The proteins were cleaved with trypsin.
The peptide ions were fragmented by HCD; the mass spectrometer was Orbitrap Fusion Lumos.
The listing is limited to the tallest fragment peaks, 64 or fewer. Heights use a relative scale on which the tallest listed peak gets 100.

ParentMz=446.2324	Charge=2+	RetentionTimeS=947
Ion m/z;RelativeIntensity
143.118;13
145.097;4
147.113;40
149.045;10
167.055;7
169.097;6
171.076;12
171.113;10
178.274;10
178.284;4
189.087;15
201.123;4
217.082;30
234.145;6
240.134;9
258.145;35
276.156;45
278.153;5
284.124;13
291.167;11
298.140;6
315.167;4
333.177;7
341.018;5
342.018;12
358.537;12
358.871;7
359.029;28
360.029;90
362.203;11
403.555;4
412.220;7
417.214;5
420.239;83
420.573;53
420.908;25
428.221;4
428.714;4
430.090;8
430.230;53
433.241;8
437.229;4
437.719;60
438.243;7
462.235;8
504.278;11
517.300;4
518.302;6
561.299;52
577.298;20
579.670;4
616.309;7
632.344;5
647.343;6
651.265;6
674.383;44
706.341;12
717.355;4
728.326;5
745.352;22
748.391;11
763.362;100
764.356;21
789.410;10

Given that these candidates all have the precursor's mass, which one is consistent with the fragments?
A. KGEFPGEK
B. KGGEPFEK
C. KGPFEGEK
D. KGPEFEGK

Answer: A (KGEFPGEK). b and y ions matched in the spectrum: 11 for A, 6 for B, 7 for C and 6 for D.

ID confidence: 0.99
Annotation:
mz,ion
147.113,y1
169.097,b2-NH3
258.145,y2-H2O
276.156,y2
284.124,int(PGE)
298.140,b3-NH3
315.167,b3
333.177,y3
412.220,y4-H2O
430.230,y4
437.229,parent-H2O++
437.719,parent-NH3++
462.235,b4
577.298,y5
616.309,b6
706.341,y6
717.355,a7
728.326,b7-NH3
745.352,b7
763.362,y7